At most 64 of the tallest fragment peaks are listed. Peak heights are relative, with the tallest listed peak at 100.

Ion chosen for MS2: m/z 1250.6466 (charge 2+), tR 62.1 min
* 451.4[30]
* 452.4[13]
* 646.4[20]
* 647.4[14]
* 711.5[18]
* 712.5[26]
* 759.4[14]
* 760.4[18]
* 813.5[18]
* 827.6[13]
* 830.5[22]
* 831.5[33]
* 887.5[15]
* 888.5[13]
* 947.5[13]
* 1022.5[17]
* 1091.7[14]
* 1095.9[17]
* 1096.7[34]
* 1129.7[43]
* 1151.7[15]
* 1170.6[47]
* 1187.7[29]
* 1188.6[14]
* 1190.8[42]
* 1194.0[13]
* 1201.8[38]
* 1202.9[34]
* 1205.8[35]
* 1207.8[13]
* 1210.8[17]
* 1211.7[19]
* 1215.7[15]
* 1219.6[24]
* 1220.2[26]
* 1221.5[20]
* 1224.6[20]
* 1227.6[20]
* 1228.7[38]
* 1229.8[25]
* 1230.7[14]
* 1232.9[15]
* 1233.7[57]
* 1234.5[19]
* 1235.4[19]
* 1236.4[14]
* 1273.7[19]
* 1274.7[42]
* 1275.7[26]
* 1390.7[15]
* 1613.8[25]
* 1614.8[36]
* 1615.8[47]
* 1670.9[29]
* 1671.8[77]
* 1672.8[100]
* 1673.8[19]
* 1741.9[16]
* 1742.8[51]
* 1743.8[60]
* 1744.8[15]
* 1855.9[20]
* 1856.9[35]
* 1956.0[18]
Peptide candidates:
- YFHVVIAGPQDSPFEGGTFK[TMTpro], probability 0.90
Chemical formula: C112[13C]7H171N25[15N]2O32
Precursor error: +1.1 ppm
Share of listed intensity explained: 14%
Bonds covered: 8 of 19
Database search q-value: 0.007
Species: Homo sapiens
Residues whose order the peaks leave open: Y1-F2, H3-V5, P9-D11, S12-E15, G16-F19
Annotation:
* 451.4[30] y1
* 452.4[13] ?
* 646.4[20] b5
* 647.4[14] ?
* 711.5[18] ?
* 712.5[26] ?
* 759.4[14] b6
* 760.4[18] ?
* 813.5[18] y5
* 827.6[13] ?
* 830.5[22] b7
* 831.5[33] ?
* 887.5[15] b8
* 888.5[13] ?
* 947.5[13] ?
* 1022.5[17] ?
* 1091.7[14] ?
* 1095.9[17] y18^2+
* 1096.7[34] ?
* 1129.7[43] ?
* 1151.7[15] ?
* 1170.6[47] ?
* 1187.7[29] ?
* 1188.6[14] ?
* 1190.8[42] ?
* 1194.0[13] ?
* 1201.8[38] ?
* 1202.9[34] ?
* 1205.8[35] ?
* 1207.8[13] ?
* 1210.8[17] ?
* 1211.7[19] ?
* 1215.7[15] ?
* 1219.6[24] ?
* 1220.2[26] ?
* 1221.5[20] ?
* 1224.6[20] ?
* 1227.6[20] b11
* 1228.7[38] ?
* 1229.8[25] ?
* 1230.7[14] ?
* 1232.9[15] ?
* 1233.7[57] ?
* 1234.5[19] ?
* 1235.4[19] ?
* 1236.4[14] ?
* 1273.7[19] y9
* 1274.7[42] ?
* 1275.7[26] ?
* 1390.7[15] ?
* 1613.8[25] y12
* 1614.8[36] ?
* 1615.8[47] ?
* 1670.9[29] y13
* 1671.8[77] ?
* 1672.8[100] ?
* 1673.8[19] ?
* 1741.9[16] y14
* 1742.8[51] ?
* 1743.8[60] ?
* 1744.8[15] ?
* 1855.9[20] ?
* 1856.9[35] ?
* 1956.0[18] ?

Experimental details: The sample comes from Homo sapiens. The sample: strain: HEK293T; material: cultured cells; extract: AHA-labelled newly synthesized proteins, streptavidin enrichment. Peptides were generated by digestion with trypsin. How were the spectra acquired? On Orbitrap Fusion Lumos, using CID. Fragment masses are of low resolution, good to about 0.5 m/z.